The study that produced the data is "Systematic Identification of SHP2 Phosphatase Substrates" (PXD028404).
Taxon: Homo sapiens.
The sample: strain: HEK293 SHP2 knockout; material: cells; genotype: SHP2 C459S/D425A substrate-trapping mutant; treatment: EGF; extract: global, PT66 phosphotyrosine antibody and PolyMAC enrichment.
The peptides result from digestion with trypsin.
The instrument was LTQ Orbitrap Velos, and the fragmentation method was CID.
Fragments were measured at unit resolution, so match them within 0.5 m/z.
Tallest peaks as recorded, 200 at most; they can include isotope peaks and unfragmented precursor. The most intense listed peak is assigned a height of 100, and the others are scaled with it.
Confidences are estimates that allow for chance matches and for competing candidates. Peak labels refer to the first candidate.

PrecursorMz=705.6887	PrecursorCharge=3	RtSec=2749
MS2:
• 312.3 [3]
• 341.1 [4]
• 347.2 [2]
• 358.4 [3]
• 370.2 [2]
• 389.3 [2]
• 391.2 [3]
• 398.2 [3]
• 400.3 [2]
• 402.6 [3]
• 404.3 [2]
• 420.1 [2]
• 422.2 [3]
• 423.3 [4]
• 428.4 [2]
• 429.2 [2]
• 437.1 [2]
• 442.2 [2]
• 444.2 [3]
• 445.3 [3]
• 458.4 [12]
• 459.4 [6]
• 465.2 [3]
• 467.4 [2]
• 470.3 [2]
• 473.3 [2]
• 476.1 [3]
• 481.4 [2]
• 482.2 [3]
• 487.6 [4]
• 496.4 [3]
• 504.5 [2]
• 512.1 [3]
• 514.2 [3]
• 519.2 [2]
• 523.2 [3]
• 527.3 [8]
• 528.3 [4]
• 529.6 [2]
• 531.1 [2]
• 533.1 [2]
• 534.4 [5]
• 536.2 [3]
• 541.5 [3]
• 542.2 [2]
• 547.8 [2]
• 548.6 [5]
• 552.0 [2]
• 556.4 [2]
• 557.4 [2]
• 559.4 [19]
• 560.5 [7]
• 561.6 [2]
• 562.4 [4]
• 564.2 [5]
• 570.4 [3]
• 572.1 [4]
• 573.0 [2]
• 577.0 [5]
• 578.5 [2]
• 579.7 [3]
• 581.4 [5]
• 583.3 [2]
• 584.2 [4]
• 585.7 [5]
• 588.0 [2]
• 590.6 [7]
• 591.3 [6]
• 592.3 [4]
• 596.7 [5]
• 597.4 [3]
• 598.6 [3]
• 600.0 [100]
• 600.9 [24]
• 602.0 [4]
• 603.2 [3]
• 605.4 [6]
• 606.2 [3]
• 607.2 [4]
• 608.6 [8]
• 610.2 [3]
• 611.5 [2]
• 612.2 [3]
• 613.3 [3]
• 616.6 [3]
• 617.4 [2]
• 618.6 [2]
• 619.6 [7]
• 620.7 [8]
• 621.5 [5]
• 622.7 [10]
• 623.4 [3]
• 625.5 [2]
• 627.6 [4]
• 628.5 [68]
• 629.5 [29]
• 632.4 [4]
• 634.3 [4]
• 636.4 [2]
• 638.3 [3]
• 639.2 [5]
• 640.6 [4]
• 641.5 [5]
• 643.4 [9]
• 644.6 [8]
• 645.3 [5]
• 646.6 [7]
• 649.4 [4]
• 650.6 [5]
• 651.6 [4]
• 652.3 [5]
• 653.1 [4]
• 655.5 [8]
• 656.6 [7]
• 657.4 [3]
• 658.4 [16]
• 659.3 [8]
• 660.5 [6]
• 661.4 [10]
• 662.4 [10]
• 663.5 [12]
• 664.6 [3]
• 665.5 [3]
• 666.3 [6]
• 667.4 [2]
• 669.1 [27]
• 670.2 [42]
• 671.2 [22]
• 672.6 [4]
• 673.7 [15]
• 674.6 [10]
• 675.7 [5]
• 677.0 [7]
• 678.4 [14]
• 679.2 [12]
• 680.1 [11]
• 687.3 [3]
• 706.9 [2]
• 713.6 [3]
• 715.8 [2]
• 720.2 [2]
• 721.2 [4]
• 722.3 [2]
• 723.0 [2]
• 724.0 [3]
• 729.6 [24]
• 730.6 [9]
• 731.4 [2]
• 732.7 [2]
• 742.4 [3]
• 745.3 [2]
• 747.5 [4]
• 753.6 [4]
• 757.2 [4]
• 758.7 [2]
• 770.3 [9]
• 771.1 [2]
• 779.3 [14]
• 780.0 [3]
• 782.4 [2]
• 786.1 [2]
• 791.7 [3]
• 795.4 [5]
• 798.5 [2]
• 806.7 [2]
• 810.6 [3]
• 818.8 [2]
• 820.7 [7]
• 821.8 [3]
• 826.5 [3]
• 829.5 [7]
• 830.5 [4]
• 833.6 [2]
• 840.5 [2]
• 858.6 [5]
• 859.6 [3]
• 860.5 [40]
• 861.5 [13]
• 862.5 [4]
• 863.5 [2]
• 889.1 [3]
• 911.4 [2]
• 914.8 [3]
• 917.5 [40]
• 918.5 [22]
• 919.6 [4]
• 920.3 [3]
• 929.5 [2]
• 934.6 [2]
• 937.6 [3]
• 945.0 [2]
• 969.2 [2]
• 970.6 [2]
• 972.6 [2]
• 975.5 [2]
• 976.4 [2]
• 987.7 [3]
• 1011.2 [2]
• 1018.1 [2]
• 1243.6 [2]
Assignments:
y4 458.4
y5 559.4
y6 658.4
y8 858.6
y10(2+) 600.0
y11(2+) 628.5
b4 527.3
b6 747.5
b7 860.5
b8 917.5
b13(2+) 779.3
b12(2+) or y7 729.6
b4 iso1 528.3
y5 iso1 560.5
y6 iso1 659.3
y8 iso1 859.6
b7 iso1 861.5
b8 iso1 918.5
Candidate: LREQYGLGPY[+79.9663]EAVTPLTK
ID confidence: confident, 99%
Modified residues: phosphorylation on Y10 | Chemical formula: C93H148N23O31P | Precursor mass error: -0.3 ppm | From protein: TP53-binding protein 1 (TP53BP1, Q12888) | Organism: Homo sapiens